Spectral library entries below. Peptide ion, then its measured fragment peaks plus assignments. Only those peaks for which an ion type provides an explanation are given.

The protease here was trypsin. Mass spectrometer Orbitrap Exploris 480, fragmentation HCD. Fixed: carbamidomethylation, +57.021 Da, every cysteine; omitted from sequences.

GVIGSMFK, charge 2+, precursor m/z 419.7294
    picco 104.053: 26 imm(M)
    picco 120.081: 26 imm(F)
    picco 129.102: 1000 a2
    picco 130.087: 20 y1-NH3
    picco 147.113: 57 y1
    picco 157.097: 256 b2
    picco 171.112: 30 internal IG
    picco 240.134: 13 internal IGS-H2O
    picco 258.091: 46 internal GSM-H2O
    picco 258.145: 29 internal IGS
    picco 270.181: 16 b3
    picco 276.102: 45 internal GSM
    picco 276.170: 24 y2-H2O
    picco 294.182: 174 y2
    picco 332.678: 17 y6-H2O(2+)
    picco 341.683: 84 y6(2+)
    picco 389.184: 13 internal IGSM
    picco 423.169: 38 internal GSMF
    picco 425.222: 45 y3
    picco 512.255: 84 y4
    picco 551.263: 36 y5-H2O
    picco 569.276: 629 y5
    picco 664.347: 24 y6-H2O
    picco 682.360: 631 y6
Confidence: secure, 99%

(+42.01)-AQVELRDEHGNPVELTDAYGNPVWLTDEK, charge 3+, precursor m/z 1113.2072
    picco 129.102: 60 y1-H2O
    picco 147.113: 74 y1
    picco 159.092: 61 imm(W)
    picco 242.114: 105 b2
    picco 258.145: 72 y2-H2O
    picco 276.156: 163 y2
    picco 326.172: 88 internal PVE
    picco 391.183: 115 y3
    picco 492.230: 305 y4
    picco 560.773: 65 b9(2+)
    picco 589.283: 95 b10(2+)
    picco 605.314: 287 y5
    picco 646.305: 884 b11(2+)
    picco 694.832: 259 b12(2+)
    picco 735.855: 64 b13-NH3(2+)
    picco 744.367: 528 b13(2+)
    picco 791.394: 391 y6
    picco 800.377: 74 b14-NH3(2+)
    picco 808.888: 1000 b14(2+)
    picco 854.437: 159 b7
    picco 865.431: 532 b15(2+)
    picco 906.948: 203 b16-H2O(2+)
    picco 915.954: 206 b16(2+)
    picco 964.464: 68 b17-H2O(2+)
    picco 964.959: 97 b17-NH3(2+)
    picco 973.467: 652 b17(2+)
    picco 983.479: 144 b8
    picco 987.515: 511 y8
    picco 1000.478: 61 b18-NH3(2+)
    picco 1008.987: 541 b18(2+)
    picco 1024.014: 84 y18(2+)
    picco 1090.525: 321 b19(2+)
    picco 1107.203: 148 prec-H2O(3+)
    picco 1107.533: 369 prec-NH3(3+)
    picco 1119.034: 153 b20(2+)
    picco 1120.535: 245 b9
    picco 1158.579: 525 y10
    picco 1176.047: 454 b21(2+)
    picco 1274.108: 272 b23(2+)
    picco 1291.605: 436 b11
    picco 1321.645: 324 y11
    picco 1367.147: 108 b24(2+)
    picco 1392.683: 255 y12
    picco 1423.692: 96 b25(2+)
    picco 1487.722: 53 b13
    picco 1507.708: 284 y13
    picco 1531.721: 78 b27(2+)
    picco 1608.757: 288 y14
    picco 1721.851: 152 y15
    picco 1850.885: 129 y16
Confidence: secure, 99%